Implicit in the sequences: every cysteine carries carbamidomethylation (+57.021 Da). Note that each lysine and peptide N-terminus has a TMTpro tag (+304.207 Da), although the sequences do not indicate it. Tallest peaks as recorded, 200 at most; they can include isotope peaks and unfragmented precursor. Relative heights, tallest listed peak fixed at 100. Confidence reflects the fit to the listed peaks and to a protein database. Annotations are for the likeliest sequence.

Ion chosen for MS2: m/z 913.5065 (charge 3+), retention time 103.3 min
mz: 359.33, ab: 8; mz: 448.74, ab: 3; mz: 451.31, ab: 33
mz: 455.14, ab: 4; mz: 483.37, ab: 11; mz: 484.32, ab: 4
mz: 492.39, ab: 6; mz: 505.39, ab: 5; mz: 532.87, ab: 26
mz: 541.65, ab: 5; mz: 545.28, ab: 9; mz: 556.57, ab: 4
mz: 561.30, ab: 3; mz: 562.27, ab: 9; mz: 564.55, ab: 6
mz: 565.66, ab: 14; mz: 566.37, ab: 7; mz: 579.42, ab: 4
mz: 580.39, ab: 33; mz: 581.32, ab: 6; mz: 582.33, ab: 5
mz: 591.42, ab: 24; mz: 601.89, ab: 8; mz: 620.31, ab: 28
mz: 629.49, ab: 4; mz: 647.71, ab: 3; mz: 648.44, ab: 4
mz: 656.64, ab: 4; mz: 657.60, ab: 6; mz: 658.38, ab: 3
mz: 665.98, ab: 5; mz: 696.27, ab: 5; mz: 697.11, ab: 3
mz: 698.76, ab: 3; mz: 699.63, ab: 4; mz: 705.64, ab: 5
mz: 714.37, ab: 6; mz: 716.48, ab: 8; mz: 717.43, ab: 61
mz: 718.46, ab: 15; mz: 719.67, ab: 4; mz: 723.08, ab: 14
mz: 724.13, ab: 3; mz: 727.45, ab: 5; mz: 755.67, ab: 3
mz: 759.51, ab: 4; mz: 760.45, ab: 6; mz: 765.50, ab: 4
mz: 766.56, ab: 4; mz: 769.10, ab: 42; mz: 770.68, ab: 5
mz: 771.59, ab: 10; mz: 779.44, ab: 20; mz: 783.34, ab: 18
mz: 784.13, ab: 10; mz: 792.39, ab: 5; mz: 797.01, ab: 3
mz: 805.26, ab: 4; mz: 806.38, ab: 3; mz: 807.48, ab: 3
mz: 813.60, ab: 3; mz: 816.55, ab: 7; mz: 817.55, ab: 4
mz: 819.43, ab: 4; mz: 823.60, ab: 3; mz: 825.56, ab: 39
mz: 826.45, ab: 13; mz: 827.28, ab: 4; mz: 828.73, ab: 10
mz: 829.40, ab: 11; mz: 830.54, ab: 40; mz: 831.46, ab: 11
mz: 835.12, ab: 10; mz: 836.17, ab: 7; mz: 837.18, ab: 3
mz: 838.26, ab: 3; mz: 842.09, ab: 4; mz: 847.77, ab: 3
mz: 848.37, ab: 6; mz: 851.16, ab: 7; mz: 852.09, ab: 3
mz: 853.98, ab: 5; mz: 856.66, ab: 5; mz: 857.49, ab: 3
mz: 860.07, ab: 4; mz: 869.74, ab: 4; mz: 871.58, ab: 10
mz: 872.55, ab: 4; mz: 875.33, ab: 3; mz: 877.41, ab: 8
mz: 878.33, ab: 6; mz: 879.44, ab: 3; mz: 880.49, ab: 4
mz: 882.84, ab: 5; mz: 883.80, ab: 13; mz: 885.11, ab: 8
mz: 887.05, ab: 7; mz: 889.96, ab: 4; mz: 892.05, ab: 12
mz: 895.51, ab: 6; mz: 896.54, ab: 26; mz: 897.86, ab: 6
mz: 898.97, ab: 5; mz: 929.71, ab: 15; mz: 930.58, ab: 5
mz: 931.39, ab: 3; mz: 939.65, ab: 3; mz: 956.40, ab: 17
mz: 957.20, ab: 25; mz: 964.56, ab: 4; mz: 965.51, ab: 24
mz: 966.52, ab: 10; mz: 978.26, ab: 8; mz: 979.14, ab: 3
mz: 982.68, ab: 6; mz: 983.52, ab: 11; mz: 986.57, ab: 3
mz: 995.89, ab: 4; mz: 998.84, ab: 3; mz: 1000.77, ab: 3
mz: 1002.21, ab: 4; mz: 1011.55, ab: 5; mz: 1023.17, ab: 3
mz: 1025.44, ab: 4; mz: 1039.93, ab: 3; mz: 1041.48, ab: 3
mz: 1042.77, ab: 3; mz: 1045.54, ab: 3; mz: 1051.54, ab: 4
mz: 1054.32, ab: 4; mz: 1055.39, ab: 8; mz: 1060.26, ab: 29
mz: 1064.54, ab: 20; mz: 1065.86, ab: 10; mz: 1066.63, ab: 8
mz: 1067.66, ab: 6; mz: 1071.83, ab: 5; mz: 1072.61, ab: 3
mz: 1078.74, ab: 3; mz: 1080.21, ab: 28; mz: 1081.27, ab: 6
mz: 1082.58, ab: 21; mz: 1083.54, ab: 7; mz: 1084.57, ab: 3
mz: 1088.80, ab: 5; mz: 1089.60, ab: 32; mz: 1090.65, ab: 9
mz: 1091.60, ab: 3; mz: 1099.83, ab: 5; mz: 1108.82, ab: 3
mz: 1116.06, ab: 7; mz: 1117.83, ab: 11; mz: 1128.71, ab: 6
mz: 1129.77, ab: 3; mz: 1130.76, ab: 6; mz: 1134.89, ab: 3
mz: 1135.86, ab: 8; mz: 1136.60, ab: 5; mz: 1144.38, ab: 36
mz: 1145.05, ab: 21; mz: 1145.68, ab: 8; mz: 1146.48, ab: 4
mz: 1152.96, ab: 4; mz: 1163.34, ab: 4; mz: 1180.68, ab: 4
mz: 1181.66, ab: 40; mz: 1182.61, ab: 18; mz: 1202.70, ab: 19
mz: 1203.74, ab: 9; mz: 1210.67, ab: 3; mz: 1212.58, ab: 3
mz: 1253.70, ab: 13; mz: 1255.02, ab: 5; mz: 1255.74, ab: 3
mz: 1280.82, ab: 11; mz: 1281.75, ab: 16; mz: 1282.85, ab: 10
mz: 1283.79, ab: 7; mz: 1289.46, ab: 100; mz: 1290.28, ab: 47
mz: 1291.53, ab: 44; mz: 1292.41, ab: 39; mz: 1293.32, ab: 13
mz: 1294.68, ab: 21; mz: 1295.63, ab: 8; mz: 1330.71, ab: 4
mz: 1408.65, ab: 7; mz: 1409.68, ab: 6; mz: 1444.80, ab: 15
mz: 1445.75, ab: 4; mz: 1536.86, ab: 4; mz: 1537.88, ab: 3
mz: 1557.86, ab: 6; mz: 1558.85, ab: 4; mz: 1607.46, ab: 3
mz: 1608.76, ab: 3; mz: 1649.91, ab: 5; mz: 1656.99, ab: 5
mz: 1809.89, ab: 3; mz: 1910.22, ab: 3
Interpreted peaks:
451.31	y1
505.39	b2
545.28	y6^2+
562.27	y2-H2O
580.39	y2
581.32	y2 M+1
591.42	b8^2+
601.89	y7^2+
620.31	b3
717.43	y3
718.46	y3 M+1
723.08	y9^2+
769.10	b11^2+
779.44	y10^2+
783.34	b4
825.56	b12^2+
829.40	y11^2+
830.54	y4
831.46	y4 M+1
896.54	b5 or b13-H2O^2+
929.71	y5
930.58	y5 M+1
965.51	b6-H2O
966.52	b6-H2O M+1
983.52	b6
1060.26	y15^2+
1064.54	b7-H2O
1080.21	b16^2+
1082.58	b7
1083.54	b7 M+1
1089.60	y6
1090.65	y6 M+1
1117.83	y16^2+
1144.38	b17^2+
1181.66	b8
1182.61	b8 M+1
1202.70	y7
1203.74	y7 M+1
1294.68	b9
1295.63	b9 M+1
1330.71	y8
1444.80	y9
1445.75	y9 M+1
1536.86	b11
1537.88	b11 M+1
1557.86	y10
1558.85	y10 M+1
1649.91	b12
1656.99	y11
1809.89	b13
Proposed sequence: AEDYLSVVLNQLCVLHEK
Posterior probability: 0.99
PTMs: only the fixed ones; Elemental formula: C110[13C]14H202N26[15N]4O36S; Calculated monoisotopic mass: 2737.4970 Da; Mass error: +0.3 ppm; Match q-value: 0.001; Protein: Albumin (ALB, P02768); Taxon: Homo sapiens; Precursor neutral mass: 2737.498 Da; Residues whose order the peaks leave open: A1-E2, L5-S6

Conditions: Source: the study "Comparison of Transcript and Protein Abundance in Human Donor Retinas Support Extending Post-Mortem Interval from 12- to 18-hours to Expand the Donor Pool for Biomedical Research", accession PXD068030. This one is from Homo sapiens. The study tested whether extending the post-mortem interval from 12 to 18 hours changes transcript and protein abundance in human donor retinas. Paired eyes from 7 donors were used: the right eye retina was preserved at 12 hours and the left eye at 18 hours. Proteins were measured by TMTpro 16-plex quantitative proteomics, with all samples in one multiplex split into high-pH fractions. The digest was prepared with trypsin. MS instrument: Orbitrap Eclipse | fragmentation: CID. The fragment scans are low resolution (about ±0.5 m/z).